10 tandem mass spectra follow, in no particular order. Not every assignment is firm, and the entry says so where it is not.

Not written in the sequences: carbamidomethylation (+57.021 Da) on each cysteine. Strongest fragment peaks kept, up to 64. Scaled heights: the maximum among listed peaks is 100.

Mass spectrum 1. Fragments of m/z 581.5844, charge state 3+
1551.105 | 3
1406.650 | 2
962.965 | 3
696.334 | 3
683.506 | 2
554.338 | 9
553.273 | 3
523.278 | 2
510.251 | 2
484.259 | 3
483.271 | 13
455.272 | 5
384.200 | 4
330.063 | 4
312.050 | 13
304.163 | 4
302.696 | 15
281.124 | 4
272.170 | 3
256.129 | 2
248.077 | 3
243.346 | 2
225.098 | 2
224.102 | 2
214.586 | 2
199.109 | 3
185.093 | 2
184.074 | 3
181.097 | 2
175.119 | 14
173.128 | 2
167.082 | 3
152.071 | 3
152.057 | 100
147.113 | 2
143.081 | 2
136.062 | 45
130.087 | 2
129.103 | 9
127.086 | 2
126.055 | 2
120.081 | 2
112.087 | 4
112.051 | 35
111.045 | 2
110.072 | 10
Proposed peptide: no peptide assigned

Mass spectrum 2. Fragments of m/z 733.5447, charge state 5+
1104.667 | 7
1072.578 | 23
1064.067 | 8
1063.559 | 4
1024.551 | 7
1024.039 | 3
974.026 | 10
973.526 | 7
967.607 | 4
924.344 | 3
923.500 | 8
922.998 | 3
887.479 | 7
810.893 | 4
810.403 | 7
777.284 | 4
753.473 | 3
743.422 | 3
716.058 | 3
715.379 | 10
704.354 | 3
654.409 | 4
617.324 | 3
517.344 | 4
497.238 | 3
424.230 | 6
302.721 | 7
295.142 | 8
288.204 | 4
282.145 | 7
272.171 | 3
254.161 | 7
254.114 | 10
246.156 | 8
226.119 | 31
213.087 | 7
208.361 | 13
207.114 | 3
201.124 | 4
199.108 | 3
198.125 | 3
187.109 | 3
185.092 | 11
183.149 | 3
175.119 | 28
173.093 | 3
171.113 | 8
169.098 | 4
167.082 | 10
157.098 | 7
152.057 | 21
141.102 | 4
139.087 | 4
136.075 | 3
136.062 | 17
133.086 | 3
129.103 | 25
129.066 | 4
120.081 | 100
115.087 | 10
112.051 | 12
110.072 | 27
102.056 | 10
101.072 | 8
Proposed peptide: not identified

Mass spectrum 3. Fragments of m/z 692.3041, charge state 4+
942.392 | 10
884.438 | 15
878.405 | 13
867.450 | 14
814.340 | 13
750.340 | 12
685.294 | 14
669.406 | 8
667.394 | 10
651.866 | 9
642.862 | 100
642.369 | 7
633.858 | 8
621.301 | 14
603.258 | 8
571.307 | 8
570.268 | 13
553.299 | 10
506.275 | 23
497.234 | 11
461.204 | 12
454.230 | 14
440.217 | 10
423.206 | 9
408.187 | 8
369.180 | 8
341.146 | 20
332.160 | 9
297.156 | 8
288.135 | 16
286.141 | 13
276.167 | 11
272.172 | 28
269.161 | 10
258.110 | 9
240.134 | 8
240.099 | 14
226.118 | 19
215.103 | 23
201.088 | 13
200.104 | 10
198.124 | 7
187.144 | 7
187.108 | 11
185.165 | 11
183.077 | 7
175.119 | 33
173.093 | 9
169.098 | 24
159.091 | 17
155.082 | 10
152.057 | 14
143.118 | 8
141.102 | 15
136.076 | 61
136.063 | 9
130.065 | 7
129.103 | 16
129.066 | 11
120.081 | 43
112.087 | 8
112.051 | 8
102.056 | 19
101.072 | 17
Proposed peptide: VDAATLPAYEAGS[Phospho]VAEAQQEDFM[Oxidation]TR (tentative, 55%); else VDAATLPAY[Phospho]EAGSVAEAQQEDFM[Oxidation]TR (doubtful, 15%); else VDAAT[Phospho]LPAYEAGSVAEAQQEDFM[Oxidation]TR (doubtful, 15%)
Positional isomers that this scan does not fully resolve.
Peak labels (first sequence):
101.072 imm(Q)
102.056 imm(E)
112.087 imm(R-NH3)
120.081 imm(F)
136.076 imm(Y)
175.119 y1
187.108 a2
215.103 b2
258.110 int(DAA)
276.167 y2
286.141 b3
332.160 int(PAY)
423.206 y3
440.217 b5-H2O
461.204 int(PAYE)
506.275 y4-CH4SO
553.299 b6-H2O
570.268 y4
571.307 b6
621.301 y5-CH4SO
685.294 y5
750.340 y6-CH4SO
814.340 y6
878.405 y7-CH4SO
884.438 b9-H2O
942.392 y7

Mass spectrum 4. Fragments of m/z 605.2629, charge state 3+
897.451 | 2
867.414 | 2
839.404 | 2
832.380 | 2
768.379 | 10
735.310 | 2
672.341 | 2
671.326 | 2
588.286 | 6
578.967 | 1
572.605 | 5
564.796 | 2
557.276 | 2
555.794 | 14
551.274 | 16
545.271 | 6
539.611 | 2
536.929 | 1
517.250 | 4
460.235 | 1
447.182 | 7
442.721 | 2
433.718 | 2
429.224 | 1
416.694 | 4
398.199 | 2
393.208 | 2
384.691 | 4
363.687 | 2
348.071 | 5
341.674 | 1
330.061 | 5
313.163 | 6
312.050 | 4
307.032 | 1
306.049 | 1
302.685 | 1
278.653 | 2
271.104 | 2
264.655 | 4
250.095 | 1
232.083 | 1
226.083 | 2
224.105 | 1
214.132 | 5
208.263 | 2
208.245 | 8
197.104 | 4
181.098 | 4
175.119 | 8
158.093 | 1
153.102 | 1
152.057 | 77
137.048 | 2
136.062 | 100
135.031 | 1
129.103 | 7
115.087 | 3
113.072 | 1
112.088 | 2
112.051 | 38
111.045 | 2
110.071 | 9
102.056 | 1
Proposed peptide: no reliable match

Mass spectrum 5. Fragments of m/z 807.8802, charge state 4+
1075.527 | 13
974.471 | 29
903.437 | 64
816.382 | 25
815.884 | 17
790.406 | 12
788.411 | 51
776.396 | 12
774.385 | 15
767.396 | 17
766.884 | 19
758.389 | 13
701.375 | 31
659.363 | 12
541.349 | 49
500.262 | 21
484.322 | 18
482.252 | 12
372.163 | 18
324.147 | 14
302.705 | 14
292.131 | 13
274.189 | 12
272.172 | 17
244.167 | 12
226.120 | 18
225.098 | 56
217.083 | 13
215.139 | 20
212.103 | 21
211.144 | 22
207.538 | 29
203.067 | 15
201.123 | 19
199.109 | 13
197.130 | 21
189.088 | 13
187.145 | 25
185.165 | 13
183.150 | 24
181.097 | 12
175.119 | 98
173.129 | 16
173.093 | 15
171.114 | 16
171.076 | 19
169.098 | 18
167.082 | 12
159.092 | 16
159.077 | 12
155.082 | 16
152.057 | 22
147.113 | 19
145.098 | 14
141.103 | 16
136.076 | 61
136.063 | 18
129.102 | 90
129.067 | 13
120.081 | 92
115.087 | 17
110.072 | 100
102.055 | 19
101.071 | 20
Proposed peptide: unidentified

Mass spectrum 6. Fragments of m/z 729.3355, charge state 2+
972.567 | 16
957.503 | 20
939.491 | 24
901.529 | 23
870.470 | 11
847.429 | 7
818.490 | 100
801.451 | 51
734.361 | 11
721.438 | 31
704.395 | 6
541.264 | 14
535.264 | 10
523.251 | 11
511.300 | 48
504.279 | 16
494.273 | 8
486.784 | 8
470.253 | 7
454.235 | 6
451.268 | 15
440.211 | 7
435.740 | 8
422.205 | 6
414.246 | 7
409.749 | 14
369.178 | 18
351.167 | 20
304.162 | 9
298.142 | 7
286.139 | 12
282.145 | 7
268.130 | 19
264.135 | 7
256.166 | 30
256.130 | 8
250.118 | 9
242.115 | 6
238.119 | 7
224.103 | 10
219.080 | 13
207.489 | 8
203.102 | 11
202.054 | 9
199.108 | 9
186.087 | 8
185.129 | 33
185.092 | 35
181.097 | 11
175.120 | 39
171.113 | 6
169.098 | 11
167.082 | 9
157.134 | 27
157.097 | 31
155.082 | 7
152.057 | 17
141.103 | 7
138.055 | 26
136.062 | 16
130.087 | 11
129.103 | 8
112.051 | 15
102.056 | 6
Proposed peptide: ALAM[Oxidation]SS[Phospho]PSLTVER (fairly confident, 95%)
Calculated mass: 1456.6633 Da | Precursor error: -4.7 ppm | Intensity explained: 23%
Peak labels:
102.056 imm(E)
157.134 a2
175.120 y1
185.129 b2
256.166 b3
304.162 y2
435.740 y8-H3PO4^2
504.279 y4
704.395 y6
801.451 y7
870.470 y8-H3PO4

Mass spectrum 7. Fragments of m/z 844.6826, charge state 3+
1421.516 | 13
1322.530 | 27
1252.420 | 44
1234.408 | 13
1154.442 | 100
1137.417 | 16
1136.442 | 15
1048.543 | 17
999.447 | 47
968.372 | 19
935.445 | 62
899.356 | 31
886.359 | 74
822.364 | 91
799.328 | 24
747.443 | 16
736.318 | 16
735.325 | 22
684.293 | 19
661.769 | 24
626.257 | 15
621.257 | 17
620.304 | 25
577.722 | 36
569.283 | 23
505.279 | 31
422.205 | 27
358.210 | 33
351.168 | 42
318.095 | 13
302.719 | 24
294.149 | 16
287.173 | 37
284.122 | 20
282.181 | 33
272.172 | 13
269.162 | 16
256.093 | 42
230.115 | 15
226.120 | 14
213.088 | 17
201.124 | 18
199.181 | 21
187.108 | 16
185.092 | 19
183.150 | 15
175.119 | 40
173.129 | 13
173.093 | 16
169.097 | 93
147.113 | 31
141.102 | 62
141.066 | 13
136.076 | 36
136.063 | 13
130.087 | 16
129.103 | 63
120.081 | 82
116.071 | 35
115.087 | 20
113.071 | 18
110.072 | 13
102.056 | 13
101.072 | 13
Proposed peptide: S[Phospho]ADYDRYDADPAILSDDFAGM[Oxidation]K (confident, 99%)
Calculated mass: 2531.0200 Da | Precursor error: +2.4 ppm | Intensity explained: 78%
Peak labels:
120.081 imm(F)
129.103 y1-H2O
130.087 y1-NH3
136.076 imm(Y)
141.066 b2-H3PO4
141.102 int(PA-CO)
147.113 y1
169.097 int(PA)
173.129 int(LS-CO)
185.092 int(DP-CO)
201.124 int(LS)
213.088 int(DP)
256.093 b3-H3PO4
282.181 int(PAI)
284.122 int(ADP)
287.173 y3-CH4SO
294.149 y2
318.095 int(SDD)
351.168 y3
358.210 y4-CH4SO
422.205 y4
505.279 y5-CH4SO
569.283 y5
577.722 b10-H3PO4^2
620.304 y6-CH4SO
626.257 b11-H3PO4^2
661.769 b12-H3PO4^2
684.293 y6
735.325 y7-CH4SO
736.318 y7-CH4SO iso1
799.328 y7
822.364 y8-CH4SO
886.359 y8
935.445 y9-CH4SO
968.372 b8-H3PO4
999.447 y9
1048.543 y10-CH4SO
1137.417 b9
1154.442 b10-H3PO4
1234.408 b10-H2O
1252.420 b10
1322.530 b12-H3PO4

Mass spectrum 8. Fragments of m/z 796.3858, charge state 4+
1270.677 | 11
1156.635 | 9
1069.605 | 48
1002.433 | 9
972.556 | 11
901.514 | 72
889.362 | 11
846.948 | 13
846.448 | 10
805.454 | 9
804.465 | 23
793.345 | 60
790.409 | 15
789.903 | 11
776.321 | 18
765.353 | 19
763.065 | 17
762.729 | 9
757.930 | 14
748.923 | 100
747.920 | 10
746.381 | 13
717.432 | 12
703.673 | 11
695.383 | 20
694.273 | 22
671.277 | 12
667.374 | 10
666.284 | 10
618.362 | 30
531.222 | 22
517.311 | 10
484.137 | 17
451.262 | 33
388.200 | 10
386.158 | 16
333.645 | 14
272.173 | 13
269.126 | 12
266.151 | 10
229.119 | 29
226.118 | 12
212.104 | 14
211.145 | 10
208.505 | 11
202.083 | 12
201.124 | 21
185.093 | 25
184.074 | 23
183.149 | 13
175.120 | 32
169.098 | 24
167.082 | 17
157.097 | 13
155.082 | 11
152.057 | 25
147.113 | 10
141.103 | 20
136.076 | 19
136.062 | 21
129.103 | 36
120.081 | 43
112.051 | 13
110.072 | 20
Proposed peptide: no confident match

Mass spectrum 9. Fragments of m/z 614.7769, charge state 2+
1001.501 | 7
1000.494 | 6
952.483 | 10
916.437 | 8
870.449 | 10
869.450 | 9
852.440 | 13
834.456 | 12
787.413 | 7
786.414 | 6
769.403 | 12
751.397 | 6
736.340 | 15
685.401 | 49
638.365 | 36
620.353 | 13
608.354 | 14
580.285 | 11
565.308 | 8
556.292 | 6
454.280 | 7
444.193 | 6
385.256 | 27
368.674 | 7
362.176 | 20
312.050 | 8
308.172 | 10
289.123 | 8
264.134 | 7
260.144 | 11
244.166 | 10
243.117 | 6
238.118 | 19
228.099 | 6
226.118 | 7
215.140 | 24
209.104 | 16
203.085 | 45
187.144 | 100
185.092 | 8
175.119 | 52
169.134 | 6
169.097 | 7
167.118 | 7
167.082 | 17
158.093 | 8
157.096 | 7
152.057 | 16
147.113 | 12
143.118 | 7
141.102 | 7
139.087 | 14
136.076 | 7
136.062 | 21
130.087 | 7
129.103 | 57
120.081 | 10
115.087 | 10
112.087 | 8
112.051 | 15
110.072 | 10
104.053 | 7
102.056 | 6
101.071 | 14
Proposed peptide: TIM[Oxidation]MPSS[Phospho]PIR (fairly confident, 95%)
Calculated mass: 1227.5393 Da | Precursor error: -0.0 ppm | Intensity explained: 35%
Peak labels:
104.053 imm(M)
112.087 imm(R-NH3)
158.093 y1-NH3
175.119 y1
187.144 a2
215.140 b2
362.176 b3
368.674 y6^2
385.256 y3
454.280 y4-H3PO4
638.365 y6-H3PO4
736.340 y6
769.403 y7-H3PO4
916.437 y8-H3PO4

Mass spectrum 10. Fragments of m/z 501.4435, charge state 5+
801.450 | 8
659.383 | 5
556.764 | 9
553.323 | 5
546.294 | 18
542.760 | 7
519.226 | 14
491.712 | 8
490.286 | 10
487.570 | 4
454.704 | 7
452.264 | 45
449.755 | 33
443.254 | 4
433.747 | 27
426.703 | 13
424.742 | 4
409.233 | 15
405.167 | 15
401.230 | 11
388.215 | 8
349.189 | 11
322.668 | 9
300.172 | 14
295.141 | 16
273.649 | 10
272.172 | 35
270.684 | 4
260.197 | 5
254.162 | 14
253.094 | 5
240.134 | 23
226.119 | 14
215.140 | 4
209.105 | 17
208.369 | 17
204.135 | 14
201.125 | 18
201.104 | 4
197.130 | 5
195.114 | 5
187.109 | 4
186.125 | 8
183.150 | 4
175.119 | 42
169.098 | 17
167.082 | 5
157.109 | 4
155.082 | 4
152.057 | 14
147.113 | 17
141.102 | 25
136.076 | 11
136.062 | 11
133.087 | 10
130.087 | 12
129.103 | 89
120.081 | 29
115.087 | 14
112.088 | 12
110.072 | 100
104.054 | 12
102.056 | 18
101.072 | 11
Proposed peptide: not identified

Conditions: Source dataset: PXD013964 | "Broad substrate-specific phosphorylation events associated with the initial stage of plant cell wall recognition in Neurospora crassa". Sample origin: Neurospora crassa. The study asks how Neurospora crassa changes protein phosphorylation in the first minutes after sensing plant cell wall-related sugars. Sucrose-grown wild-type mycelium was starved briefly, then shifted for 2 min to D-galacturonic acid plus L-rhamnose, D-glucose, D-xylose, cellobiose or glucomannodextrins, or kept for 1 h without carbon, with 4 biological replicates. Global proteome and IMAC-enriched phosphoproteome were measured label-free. Data were collected on Q Exactive.